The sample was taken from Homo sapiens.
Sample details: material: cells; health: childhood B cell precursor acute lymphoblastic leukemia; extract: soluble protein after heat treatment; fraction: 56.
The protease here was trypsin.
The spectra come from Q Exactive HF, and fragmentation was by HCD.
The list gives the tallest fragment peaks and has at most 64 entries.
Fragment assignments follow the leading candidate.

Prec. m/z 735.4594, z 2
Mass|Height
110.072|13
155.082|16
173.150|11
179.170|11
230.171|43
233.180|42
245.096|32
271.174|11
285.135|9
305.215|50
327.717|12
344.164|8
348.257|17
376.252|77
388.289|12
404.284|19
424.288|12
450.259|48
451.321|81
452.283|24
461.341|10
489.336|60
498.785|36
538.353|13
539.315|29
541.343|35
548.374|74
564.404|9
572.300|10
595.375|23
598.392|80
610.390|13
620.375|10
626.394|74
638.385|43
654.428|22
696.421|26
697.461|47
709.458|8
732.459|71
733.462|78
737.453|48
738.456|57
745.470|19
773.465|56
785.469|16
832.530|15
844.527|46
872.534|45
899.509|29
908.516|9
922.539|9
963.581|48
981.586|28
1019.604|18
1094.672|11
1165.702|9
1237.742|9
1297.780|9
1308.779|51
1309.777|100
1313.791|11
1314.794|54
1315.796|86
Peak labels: 451.321 [y1], 598.392 [y2], 697.461 [y3], 844.527 [y4], 981.586 [y5], 1094.672 [y6], 376.252 [b1], 489.336 [b2], 626.394 [b3], 773.465 [b4], 872.534 [b5], 1019.604 [b6], 348.257 [a1], 461.341 [a2], 745.470 [a4], 110.072 [Imm-H], 305.215 [intact tag]
First choice: [+304.2071]-ALHFVFK[+304.2071], 0.99
Calculated mass: 1468.9052 Da; Error: -0.6 ppm; Cleavages seen: 6 of 6; Protein match: Glyoxalase domain-containing protein 4 (GLOD4, Q9HC38); Protein's organism: Homo sapiens; Measured neutral mass: 1468.904 Da; Stretches of unproven order: none